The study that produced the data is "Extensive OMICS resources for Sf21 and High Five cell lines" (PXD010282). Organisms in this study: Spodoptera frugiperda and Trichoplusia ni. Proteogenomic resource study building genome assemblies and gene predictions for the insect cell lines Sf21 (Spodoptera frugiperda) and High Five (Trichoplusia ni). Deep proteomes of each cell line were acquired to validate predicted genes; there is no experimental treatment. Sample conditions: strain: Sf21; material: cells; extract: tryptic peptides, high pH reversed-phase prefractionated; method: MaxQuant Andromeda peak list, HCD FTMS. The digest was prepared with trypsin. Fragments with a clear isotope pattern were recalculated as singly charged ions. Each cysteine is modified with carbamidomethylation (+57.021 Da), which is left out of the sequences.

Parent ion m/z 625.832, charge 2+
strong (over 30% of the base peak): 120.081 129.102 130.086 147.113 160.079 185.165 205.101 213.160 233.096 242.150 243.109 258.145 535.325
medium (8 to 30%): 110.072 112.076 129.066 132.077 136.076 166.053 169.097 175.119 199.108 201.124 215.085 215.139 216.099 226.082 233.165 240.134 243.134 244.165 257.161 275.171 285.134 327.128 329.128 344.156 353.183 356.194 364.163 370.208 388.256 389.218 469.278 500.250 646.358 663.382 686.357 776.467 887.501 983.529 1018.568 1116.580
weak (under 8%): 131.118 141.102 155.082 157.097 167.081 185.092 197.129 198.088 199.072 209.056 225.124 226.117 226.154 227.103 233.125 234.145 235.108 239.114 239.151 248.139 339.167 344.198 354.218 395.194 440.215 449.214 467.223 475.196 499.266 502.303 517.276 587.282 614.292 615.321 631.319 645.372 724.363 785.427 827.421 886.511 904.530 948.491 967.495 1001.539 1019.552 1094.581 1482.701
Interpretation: MTNQLQFLQK
Reliability: near certain, 99%
Runners-up: n/a
Mods: none | Elemental formula: C55H91N15O16S | Matched intensity: 44% | Bonds covered: 8 of 9 | Stretches of unproven order: M1-T2
What each peak is:
120.08 → imm F
205.10 → a2
129.10 → y1-H2O
147.11 → y1
258.15 → y2-NH3
535.33 → y4
233.10 → b2
130.09 → y1-NH3
389.22 → internal-LQF
275.17 → y2
776.47 → y6
388.26 → y3
257.16 → y2-H2O
646.36 → y5-NH3
663.38 → y5
215.09 → b2-H2O
344.16 → internal-TNQ
356.19 → internal-NQL
887.50 → y7-NH3
329.13 → b3-H2O
1018.57 → y8
370.21 → internal-QLQ
475.20 → b4
904.53 → y7
502.30 → internal-LQFL
517.28 → internal-QLQF
1001.54 → y8-NH3